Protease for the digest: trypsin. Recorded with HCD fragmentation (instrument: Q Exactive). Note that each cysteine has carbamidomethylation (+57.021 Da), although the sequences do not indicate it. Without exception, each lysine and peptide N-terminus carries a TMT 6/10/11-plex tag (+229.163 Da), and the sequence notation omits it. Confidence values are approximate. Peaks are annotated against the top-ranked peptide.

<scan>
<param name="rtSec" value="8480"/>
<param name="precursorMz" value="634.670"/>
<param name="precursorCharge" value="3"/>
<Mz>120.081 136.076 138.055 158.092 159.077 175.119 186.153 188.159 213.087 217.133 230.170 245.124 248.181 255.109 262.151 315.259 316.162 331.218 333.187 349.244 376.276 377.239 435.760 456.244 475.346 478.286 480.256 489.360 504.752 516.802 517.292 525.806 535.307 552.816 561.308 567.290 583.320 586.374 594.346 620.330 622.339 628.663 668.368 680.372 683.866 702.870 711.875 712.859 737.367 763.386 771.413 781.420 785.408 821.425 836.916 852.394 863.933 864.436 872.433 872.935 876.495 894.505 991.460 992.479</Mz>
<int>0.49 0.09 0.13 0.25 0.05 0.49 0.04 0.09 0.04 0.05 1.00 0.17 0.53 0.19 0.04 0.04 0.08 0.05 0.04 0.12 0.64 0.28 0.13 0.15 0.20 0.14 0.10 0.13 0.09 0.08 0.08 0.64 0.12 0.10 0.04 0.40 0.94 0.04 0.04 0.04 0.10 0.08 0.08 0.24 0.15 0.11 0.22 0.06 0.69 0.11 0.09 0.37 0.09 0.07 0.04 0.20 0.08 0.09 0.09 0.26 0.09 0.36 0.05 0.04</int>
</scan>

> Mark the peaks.
175.119: y1 +R
262.151: y2 +S
333.187: y3 +A
480.256: y4 +F
567.290: y5 +S
680.372: y6 +L
781.420: y7 +T
894.505: y8 +L
525.806: y9++ +R
583.320: y10++ +D
712.859: y13++ +GSD
763.386: y14++ +T
377.239: b1 +F
478.286: b2 +T
535.307: b3 +G
622.339: b4 +S
737.367: b5 +D
852.394: b6 +D
504.752: b7++ +R
711.875: b11++
785.408: b12++ +F
864.436: b14++ +AS
158.092: y1-NH3
245.124: y2-NH3
316.162: y3-NH3
876.495: y8-H2O
516.802: y9-H2O++
517.292: b3-H2O
991.460: b7-NH3
702.870: b11-H2O++
349.244: a1
594.346: a4
628.663: prec-H2O+++
159.077: int TG
120.081: immonium F
230.170: whole tag

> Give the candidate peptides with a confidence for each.
FTGSDDRLTLSFASR
Estimated confidence: 99%